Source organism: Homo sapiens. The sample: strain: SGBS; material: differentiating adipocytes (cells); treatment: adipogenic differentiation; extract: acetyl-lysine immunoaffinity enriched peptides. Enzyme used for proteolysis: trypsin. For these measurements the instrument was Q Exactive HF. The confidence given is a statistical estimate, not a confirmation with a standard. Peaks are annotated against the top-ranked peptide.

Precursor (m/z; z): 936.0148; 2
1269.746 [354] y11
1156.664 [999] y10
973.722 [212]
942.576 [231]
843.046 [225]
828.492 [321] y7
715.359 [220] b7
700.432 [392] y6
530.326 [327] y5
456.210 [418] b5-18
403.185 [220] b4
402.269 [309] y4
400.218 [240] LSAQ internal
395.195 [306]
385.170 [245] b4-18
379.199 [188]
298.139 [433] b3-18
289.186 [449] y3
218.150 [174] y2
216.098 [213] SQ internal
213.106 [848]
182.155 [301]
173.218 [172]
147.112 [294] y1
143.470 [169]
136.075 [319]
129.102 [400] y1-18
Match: DSLSAQLSQLQK(ac)QLAAK (0.99)
Modifications: acetylation on K12 | Formula: C80H139N23O28 | Calculated monoisotopic mass: 1870.0160 Da | Error: -0.5 ppm | Explained intensity: 67% | From protein: Prelamin-A/C (LMNA, P02545) | Precursor neutral mass: 1870.015 Da | Order not shown by the fragments: D1-S4, A5-Q6, S8-L10